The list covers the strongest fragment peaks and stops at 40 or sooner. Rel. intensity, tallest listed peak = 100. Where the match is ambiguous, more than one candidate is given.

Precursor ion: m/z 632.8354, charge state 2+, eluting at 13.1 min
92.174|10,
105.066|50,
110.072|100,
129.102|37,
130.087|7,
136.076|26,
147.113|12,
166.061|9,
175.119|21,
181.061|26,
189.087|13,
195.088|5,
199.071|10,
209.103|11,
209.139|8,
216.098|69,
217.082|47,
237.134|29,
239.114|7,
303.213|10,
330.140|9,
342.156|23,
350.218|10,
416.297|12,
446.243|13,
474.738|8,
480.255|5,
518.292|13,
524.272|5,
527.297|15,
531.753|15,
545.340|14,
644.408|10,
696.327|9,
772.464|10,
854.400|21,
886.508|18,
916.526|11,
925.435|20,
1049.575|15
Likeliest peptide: SQYNQVEIRK
Estimated confidence: 0.99
Other possibilities: none
PTMs: none
Precursor error: -0.7 ppm
Share of listed intensity explained: 33%
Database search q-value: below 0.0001
Protein's organism: Aliivibrio salmonicida
Observed mass: 1263.656 Da
Ions assigned:
  147.113 y1
  303.213 y2
  416.297 y3
  545.340 y4
  644.408 y5
  772.464 y6
  886.508 y7
  1049.575 y8
  216.098 b2
  129.102 y1-H2O
  130.087 y1-NH3
  199.071 b2-NH3
  136.076 imm(Y)
Looks chimeric with: FGHASATDYAAR [z=2] - y1 175.119, b3 342.156, y4 480.255, y6 696.327, y8 854.400, y9 925.435

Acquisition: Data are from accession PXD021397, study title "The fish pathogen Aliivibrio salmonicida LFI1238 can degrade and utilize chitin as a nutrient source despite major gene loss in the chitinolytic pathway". The analysed material came from Aliivibrio salmonicida LFI1238. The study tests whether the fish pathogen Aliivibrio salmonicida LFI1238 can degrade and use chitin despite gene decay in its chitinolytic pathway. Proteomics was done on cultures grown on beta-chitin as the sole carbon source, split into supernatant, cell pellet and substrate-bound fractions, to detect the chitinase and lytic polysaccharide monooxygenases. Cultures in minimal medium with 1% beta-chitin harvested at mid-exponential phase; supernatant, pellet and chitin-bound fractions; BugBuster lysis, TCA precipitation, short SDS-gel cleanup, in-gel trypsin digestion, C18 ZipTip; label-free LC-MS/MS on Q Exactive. The sample: strain: LFI1238; medium: minimal medium with 1% beta-chitin as sole carbon source; time: mid-exponential phase. Proteolytic enzyme: trypsin. Spectra from Q Exactive, fragmentation method HCD.